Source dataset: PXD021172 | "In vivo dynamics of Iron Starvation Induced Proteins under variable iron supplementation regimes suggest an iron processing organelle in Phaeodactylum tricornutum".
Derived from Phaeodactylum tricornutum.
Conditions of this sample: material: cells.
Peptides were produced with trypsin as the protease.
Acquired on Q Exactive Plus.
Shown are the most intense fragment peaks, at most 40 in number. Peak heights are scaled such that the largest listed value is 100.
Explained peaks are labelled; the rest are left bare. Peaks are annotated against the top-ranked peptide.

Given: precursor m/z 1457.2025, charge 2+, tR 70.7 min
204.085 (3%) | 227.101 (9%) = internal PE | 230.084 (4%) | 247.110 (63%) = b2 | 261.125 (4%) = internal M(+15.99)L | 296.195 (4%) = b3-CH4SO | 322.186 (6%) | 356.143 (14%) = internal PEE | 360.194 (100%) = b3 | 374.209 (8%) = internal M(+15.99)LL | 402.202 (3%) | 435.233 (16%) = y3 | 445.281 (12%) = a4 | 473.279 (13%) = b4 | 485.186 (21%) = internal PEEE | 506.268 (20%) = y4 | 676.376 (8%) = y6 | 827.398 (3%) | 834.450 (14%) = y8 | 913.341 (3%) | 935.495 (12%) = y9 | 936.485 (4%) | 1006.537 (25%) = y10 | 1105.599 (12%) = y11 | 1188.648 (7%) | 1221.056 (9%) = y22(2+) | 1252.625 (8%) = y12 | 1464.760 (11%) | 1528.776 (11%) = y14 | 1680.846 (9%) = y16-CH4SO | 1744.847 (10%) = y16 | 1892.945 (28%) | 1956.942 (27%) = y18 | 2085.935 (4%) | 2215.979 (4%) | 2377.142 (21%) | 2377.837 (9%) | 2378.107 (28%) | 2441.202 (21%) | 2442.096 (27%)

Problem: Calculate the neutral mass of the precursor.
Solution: Result 2912.390 Da; calc: (m/z − 1.00728) × 2.

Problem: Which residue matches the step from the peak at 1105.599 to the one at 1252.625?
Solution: The spacing comes out at 147.026. That corresponds to methionine (M) with oxidation, residue mass 147.035.

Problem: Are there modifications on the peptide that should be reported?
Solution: Yes. On the peptide: oxidation on M2 and oxidation on M15.

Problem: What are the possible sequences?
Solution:
  VM(+15.99)LLPEEEPDTDYIM(+15.99)VATGTGIAPYR [confident, 99%]

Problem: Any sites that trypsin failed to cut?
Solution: Missed cleavages: none.

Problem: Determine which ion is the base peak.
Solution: Peak m/z 360.194 -> b3: the first 3 residues (VML), charge 1+.

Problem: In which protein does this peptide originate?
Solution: ferredoxin--NADP(+) reductase (PHATRDRAFT_23717, B7GCT8), residues 179 to 204.

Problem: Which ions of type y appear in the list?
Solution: y3, y4, y6, y8, y9, y10, y11, y12, y14, y16, y18 and y22.